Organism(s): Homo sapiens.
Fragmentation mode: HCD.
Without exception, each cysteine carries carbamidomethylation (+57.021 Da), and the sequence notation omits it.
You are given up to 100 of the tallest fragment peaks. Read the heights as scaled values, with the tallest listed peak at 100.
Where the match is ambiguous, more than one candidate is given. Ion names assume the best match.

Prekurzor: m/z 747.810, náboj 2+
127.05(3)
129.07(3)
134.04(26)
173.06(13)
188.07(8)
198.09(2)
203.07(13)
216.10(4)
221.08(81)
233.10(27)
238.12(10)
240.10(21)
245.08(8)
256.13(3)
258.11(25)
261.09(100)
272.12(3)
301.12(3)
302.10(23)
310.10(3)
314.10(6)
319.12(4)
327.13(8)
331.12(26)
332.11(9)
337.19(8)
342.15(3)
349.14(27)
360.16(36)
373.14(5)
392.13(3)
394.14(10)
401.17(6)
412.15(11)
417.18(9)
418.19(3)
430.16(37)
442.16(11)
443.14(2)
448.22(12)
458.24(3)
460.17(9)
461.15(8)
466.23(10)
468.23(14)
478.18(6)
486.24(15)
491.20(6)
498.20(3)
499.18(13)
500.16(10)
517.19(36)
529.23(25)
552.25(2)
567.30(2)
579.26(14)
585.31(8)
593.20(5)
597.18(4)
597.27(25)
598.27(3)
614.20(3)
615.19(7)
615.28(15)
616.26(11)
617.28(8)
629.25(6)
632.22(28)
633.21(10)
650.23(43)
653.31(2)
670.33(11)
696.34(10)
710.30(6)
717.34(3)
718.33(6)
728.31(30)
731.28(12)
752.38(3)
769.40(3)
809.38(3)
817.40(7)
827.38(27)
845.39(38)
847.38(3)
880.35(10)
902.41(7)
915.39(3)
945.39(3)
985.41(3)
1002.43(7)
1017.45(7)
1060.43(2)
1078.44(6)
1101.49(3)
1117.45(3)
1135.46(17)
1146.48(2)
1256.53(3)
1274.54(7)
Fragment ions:
134.04	y1 +D
221.08	y2 +S
349.14	y3 +Q
478.18	y4 +E
593.20	y5 +D
650.23	y6 +G
1078.44	y10
1135.46	y11 +G
261.09	b2 +ME
360.16	b3 +V
417.18	b4 +G
615.28	b6 +PT
845.39	b8 +MV
902.41	b9 +G
1017.45	b10 +D
1146.48	b11 +E
1274.54	b12 +Q
203.07	y2-H2O
331.12	y3-H2O
332.11	y3-NH3
460.17	y4-H2O
461.15	y4-NH3
632.22	y6-H2O
731.28	y7-H2O
1060.43	y10-H2O
1117.45	y11-H2O
342.15	b3-H2O
597.27	b6-H2O
728.31	b7-H2O
827.38	b8-H2O
1256.53	b12-H2O
233.10	a2
817.40	a8
173.06	internal GD
198.09	internal QS-H2O
216.10	internal QS
238.12	internal GPT-H2O
240.10	internal EQ-H2O
245.08	internal DE
256.13	internal GPT
258.11	internal EQ
272.12	internal VGD
302.10	internal GDE
373.14	internal DEQ
401.17	internal VGDE
430.16	internal GDEQ
486.24	internal PTMVG
Call: MEVGPTMVGDEQSD
Assignment confidence: firm
Modified residues: none; Molecular formula: C59H95N15O26S2; Calculated monoisotopic mass: 1493.6014 Da; Matched intensity: 69%; Bonds covered: 10 of 13; Measured neutral mass: 1493.605 Da; Residues whose order the peaks leave open: M1-E2, P5-T6, M7-V8